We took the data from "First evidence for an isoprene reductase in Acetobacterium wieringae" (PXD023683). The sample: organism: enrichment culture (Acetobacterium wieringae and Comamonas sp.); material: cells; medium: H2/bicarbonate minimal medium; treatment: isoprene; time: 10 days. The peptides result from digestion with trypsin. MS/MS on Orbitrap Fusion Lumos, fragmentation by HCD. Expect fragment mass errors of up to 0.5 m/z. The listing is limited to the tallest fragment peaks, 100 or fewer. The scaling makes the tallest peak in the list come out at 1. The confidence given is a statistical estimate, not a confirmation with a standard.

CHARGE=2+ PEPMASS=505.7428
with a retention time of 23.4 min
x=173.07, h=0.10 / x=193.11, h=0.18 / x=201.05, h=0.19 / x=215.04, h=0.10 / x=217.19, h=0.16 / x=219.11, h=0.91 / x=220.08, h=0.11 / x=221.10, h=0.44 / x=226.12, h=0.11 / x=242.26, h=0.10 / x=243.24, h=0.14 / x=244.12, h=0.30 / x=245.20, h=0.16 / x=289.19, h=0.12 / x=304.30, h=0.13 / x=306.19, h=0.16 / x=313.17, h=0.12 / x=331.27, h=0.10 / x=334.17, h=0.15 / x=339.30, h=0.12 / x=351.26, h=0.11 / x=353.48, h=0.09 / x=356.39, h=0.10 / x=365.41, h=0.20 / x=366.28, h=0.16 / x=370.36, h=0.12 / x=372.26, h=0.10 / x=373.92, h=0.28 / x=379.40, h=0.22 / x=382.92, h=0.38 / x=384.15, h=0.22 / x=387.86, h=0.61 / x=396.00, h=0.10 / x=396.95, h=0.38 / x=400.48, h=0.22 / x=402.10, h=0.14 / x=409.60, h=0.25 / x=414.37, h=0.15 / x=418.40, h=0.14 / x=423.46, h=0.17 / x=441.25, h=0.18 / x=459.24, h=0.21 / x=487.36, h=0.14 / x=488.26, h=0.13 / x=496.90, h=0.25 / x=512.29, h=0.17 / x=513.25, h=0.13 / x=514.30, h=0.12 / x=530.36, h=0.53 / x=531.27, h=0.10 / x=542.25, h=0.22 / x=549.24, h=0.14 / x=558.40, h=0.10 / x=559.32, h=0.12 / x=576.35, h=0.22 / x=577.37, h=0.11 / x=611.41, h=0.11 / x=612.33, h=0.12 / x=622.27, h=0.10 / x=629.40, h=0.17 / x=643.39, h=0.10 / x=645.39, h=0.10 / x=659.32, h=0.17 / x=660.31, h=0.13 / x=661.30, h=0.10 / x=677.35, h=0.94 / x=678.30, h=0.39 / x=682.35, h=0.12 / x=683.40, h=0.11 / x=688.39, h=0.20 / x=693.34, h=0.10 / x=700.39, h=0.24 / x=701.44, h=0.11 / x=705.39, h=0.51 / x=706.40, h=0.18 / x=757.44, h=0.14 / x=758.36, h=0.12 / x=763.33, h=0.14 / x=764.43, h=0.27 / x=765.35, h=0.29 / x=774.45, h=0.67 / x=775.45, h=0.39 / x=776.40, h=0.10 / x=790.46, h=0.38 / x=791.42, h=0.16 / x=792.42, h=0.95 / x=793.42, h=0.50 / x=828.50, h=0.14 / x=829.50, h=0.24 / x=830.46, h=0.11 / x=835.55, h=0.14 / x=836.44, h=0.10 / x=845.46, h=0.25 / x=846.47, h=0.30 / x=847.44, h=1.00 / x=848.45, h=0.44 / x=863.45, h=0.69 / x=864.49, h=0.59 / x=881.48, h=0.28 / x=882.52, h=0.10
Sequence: YGIKNESAE
How sure: 0.99
Elemental formula: C43H67N11O17
Matched intensity: 47%
Cleavages seen: 8 of 8
Order not fixed by the main ion series: none
Marked peaks:
a2: 193.11
y2: 219.11
b2: 221.10
y3 or a3: 306.19
b3: 334.17
b7²⁺: 396.95
p-H2O²⁺: 496.90
y5: 549.24
b5-NH3: 559.32
b5: 576.35
b5 13C: 577.37
y6: 677.35
y6 13C: 678.30
b6-NH3: 688.39
b6: 705.39
b6 13C: 706.40
b7-H2O: 774.45
b7-H2O 13C: 775.45
y7: 790.46
y7 13C: 791.42
b7: 792.42
b7 13C: 793.42
b8-H2O: 845.46
b8-NH3: 846.47
y8: 847.44
y8 13C: 848.45
b8: 863.45